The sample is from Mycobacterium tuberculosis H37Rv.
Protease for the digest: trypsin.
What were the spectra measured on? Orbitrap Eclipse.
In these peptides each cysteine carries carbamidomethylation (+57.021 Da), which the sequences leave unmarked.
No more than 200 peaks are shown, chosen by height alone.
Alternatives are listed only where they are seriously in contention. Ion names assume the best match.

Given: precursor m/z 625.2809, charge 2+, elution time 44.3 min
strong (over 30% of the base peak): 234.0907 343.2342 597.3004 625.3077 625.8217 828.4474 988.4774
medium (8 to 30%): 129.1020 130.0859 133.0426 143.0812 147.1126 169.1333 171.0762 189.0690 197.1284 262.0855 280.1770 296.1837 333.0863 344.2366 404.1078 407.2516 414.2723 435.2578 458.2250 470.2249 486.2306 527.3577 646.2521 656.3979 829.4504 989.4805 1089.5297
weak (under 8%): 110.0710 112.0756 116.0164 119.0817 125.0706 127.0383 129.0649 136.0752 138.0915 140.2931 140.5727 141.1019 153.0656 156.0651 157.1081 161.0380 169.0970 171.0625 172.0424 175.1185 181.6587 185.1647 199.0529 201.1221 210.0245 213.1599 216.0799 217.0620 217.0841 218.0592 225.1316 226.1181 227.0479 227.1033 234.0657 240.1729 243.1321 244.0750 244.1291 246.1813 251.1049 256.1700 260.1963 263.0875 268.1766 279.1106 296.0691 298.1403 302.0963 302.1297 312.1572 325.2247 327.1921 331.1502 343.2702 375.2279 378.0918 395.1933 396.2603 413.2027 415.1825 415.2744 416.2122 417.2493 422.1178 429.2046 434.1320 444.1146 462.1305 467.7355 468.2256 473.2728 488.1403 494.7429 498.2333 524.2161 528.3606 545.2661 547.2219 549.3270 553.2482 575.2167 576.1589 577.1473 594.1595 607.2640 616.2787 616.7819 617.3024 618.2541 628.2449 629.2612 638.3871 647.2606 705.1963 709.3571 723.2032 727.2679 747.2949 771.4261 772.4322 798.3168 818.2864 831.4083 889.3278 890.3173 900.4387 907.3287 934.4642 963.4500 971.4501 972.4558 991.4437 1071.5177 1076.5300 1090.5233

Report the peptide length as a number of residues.
Residues: 11.

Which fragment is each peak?
| m/z | ion |
|---|---|
| 147.1126 | y1 |
| 246.1813 | y2 |
| 343.2342 | y3 |
| 414.2723 | y4 |
| 527.3577 | y5 |
| 656.3979 | y6 |
| 771.4261 | y7 |
| 828.4474 | y8 |
| 988.4774 | y9 |
| 494.7429 | y9++ |
| 1089.5297 | y10 |
| 545.2661 | y10++ |
| 262.0855 | b2 |
| 422.1178 | b3 |
| 594.1595 | b5 |
| 723.2032 | b6 |
| 907.3287 | b8 |
| 129.1020 | y1-H2O |
| 130.0859 | y1-NH3 |
| 325.2247 | y3-H2O |
| 396.2603 | y4-H2O |
| 638.3871 | y6-H2O |
| 971.4501 | y9-NH3 |
| 486.2306 | y9-NH3++ |
| 1071.5177 | y10-H2O |
| 244.0750 | b2-H2O |
| 404.1078 | b3-H2O |
| 576.1589 | b5-H2O |
| 705.1963 | b6-H2O |
| 818.2864 | b7-H2O |
| 133.0426 | a1 |
| 234.0907 | a2 |
| 616.2787 | parent-H2O++ |
| 141.1019 | internal-AP-CO |
| 169.0970 | internal-AP |
| 169.1333 | internal-PV-CO |
| 197.1284 | internal-PV |
| 218.0592 | internal-CG |
| 243.1321 | internal-EL |
| 302.0963 | internal-GDE |
| 333.0863 | internal-CGD |
| 415.1825 | internal-GDEL |
| 434.1320 | internal-TCGD |
| 462.1305 | internal-CGDE |
| 263.0875 | b2 iso1 |
| 344.2366 | y3 iso1 |
| 415.2744 | y4 iso1 |
| 528.3606 | y5 iso1 |
| 616.7819 | parent-H2O++ iso1 |
| 772.4322 | y7 iso1 |
| 829.4504 | y8 iso1 |
| 972.4558 | y9-NH3 iso1 |
| 989.4805 | y9 iso1 |
| 1090.5233 | y10 iso1 |

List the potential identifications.
CTCGDELAPVK (99%)

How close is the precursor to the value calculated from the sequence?
Against the calculated m/z of 625.2812, the error is -0.5 ppm.

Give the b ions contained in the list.
b2, b3, b5, b6 and b8.

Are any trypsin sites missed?
No missed cleavages.

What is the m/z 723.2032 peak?
The peak at m/z 723.2032 is b6: the first 6 residues (CTCGDE), charge 1+.